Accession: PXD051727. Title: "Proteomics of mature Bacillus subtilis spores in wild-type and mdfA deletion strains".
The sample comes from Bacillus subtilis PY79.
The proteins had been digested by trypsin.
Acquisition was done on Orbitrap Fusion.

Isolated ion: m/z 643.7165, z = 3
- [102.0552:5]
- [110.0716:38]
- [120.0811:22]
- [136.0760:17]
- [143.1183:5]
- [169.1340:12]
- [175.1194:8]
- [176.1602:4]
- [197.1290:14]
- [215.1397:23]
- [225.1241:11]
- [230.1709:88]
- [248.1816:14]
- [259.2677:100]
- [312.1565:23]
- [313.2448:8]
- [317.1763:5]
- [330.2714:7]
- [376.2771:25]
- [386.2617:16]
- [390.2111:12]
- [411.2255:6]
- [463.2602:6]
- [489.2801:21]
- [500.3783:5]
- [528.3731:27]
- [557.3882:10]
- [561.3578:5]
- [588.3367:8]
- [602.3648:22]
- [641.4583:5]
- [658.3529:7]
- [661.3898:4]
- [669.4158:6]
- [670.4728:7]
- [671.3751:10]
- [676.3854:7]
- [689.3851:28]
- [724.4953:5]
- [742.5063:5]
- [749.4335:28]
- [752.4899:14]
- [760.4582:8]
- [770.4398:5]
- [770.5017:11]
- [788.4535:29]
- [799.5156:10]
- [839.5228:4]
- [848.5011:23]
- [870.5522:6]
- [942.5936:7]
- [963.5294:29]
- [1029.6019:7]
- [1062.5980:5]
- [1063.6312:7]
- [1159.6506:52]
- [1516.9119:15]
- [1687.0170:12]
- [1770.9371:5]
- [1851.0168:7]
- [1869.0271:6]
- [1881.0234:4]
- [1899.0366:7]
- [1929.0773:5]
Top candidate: ELGLK(+229.16)PVDVFLVSAGR (confident, 99%)
Modified residues: a TMT 6/10/11-plex tag on K5
Elemental formula: C86[13C]4H150N21[15N]O24
Monoisotopic mass: 1928.1298 Da
Share of listed intensity explained: 51%
Backbone bonds with an ion: 11 of 15
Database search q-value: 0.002
Stretches of unproven order: E1-L2, G3-L4, S13-G15
Annotation:
| m/z | ion |
|---|---|
| 175.1194 | y1 |
| 390.2111 | y4 |
| 489.2801 | y5 |
| 602.3648 | y6 |
| 749.4335 | y7 |
| 848.5011 | y8 |
| 963.5294 | y9 |
| 1062.5980 | y10 |
| 1159.6506 | y11 |
| 1516.9119 | y12 |
| 1687.0170 | y14 |
| 770.5017 | b5 |
| 225.1241 | b2-H2O |
| 752.4899 | b5-H2O |
| 1063.6312 | b8-H2O |
| 102.0552 | a1 |
| 215.1397 | a2 |
| 742.5063 | a5 |
| 312.1565 | int PVD |
| 411.2255 | int PVDV |
| 528.3731 | int GLK(+229.16) |
| 641.4583 | int LGLK(+229.16) |
| 669.4158 | int K(+229.16)PVD |
| 671.3751 | int PVDVFL |
| 120.0811 | immonium F |
| 230.1709 | tag ion |